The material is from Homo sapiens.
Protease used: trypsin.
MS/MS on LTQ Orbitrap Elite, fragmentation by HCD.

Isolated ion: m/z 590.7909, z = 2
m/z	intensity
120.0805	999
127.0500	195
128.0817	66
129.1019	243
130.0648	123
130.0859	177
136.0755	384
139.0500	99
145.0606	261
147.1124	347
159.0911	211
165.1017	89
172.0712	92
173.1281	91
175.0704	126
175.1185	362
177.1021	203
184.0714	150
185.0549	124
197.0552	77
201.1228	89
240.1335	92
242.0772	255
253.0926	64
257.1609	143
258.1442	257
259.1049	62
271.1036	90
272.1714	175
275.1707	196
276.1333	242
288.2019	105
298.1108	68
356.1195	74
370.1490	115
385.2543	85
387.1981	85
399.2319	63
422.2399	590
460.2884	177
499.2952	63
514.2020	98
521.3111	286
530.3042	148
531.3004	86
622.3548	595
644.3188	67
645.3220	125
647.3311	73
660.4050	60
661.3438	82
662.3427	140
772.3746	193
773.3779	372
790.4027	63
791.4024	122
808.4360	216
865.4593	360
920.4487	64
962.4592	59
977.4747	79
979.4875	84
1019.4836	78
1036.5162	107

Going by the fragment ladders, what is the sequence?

Precursor m/z = 590.7909, charge = 2+, neutral mass = 1179.567 Da.

Starting from water plus a proton (19.018), the y series reads from the C-terminus:
y1 147.1124: +128.0946 = K
y2 275.1707: +128.0583 = Q
y3 422.2399: +147.0692 = F
y4 521.3111: +99.0712 = V
y5 622.3548: +101.0437 = T
y6 808.4360: +186.0812 = W
y7 865.4593: +57.0233 = G
y8 979.4875: +114.0282 = N
y9 1036.5162: +57.0287 = G
Interval from the last y ion to the full peptide (MH+): 144.06 = a gap, perhaps G + S

Sequence with mass gaps: (144.06 Da)GNGWTVFQK.

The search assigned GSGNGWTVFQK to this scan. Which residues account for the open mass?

Gap 144.06 -> GS (144.053)
Total: 1179.567 Da calculated, 1179.567 Da from the precursor.

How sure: 99%
Interpreted peaks:
ion	m/z
imm. F	120.0805
b2-H2O+	127.0500
y1-H2O+	129.1019
y1-NH3+	130.0859
b2+	145.0606
y1+	147.1124
imm. W	159.0911
int GN	172.0712
int TV-CO	173.1281
b3-H2O+	184.0714
int TV	201.1228
y2-H2O+	257.1609
y2-NH3+	258.1442
int SGN	259.1049
y2+	275.1707
int FQ	276.1333
b4-H2O+	298.1108
b5-NH3+	356.1195
y3+	422.2399
y4+	521.3111
y5+	622.3548
y6-NH3+	791.4024
y6+	808.4360
y7+	865.4593
y8-NH3+	962.4592
y8+	979.4875
y9-NH3+	1019.4836
y9+	1036.5162